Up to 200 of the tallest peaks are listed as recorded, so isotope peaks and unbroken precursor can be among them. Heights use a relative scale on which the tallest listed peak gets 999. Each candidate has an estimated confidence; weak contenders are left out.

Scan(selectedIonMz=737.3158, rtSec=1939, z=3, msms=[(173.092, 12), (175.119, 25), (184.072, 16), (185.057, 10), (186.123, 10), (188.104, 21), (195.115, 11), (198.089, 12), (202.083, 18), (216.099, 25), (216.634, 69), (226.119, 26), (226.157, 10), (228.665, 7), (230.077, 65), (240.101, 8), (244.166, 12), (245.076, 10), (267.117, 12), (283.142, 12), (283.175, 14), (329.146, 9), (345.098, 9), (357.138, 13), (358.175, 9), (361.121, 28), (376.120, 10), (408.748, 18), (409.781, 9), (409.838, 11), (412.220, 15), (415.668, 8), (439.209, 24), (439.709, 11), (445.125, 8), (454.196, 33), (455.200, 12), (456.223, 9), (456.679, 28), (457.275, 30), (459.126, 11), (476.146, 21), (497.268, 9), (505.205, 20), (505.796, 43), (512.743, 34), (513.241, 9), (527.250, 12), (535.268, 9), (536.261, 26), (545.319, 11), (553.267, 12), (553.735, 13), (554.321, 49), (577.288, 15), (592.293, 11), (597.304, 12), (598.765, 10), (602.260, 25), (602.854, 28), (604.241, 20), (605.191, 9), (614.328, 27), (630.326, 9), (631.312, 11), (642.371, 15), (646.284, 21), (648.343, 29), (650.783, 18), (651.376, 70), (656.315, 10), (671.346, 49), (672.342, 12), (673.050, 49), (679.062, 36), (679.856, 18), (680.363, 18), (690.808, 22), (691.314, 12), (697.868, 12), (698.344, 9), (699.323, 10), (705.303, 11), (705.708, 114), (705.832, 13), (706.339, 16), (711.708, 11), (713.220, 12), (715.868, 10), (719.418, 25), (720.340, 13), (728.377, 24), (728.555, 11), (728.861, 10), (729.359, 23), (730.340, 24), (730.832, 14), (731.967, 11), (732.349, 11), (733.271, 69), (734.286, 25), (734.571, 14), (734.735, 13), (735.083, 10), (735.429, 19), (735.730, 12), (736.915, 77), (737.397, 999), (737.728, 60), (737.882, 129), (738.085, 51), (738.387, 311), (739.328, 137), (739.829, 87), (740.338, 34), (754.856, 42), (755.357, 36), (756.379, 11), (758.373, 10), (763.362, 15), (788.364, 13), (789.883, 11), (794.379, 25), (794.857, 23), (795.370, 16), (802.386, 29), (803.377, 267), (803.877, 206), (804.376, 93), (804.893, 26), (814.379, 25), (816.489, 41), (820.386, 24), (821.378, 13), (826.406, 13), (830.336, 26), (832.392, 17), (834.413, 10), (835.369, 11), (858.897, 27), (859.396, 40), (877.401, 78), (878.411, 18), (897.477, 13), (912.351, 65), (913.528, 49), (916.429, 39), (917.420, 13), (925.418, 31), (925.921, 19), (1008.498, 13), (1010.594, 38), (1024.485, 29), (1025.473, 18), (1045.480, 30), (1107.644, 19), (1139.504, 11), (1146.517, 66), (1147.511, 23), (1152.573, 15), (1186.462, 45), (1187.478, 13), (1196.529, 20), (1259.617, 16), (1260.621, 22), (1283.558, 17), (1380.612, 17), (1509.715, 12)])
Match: KNDMDEPPSGDFGGDEEKSR
How sure: 99%
Mods: none | Elemental formula: C89H136N26O38S | Matched intensity: 20% | Bond coverage: 13 of 19 | Species: Mus musculus | Order not fixed by the main ion series: K1-D3, M4-D5, E16-S19
Marked peaks: 739.33 = y14²⁺ | 739.83 = y14²⁺+i | 877.40 = y8 | 733.27 = b6 | 230.08 = internal-GGD | 1186.46 = b11 | 859.40 = y8-H2O | 512.74 = y9²⁺ | 454.20 = internal-PPSGD | 802.39 = y7-H2O | 648.34 = y5 | 1024.49 = y9 | 361.12 = internal-NDM | 830.34 = b7 | 226.12 = b2-NH3 | 175.12 = y1 | 439.21 = y8²⁺ | 730.34 = y14-H2O²⁺ | 820.39 = y7 | 794.86 = y15-H2O²⁺ | 690.81 = y13²⁺ | 476.15 = internal-NDMD | 604.24 = b5 | 1196.53 = y11 | 878.41 = y8+i | 1283.56 = y12 | 1380.61 = y13 | 763.36 = y6 | 730.83 = y14-NH3²⁺ | 455.20 = internal-PPSGD+i | 691.31 = y13²⁺+i | 1139.50 = y10 | 631.31 = y5-NH3 | 439.71 = y8²⁺+i | 376.12 = internal-MDE | 598.77 = y11²⁺ | 513.24 = y9²⁺+i | 630.33 = y5-H2O | 358.18 = b3 | 415.67 = b7²⁺

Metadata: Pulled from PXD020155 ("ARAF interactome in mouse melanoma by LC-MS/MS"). Derived from Mus musculus. Conditions of this sample: strain: NRAS-mutated mouse melanoma cells; material: cultured melanoma cells; medium: HAM F-12 with 10% fetal bovine serum; extract: anti-ARAF immunoprecipitation, on-bead tryptic digest. Peptides were produced with trypsin as the protease. Acquired on Q Exactive HF-X with HCD.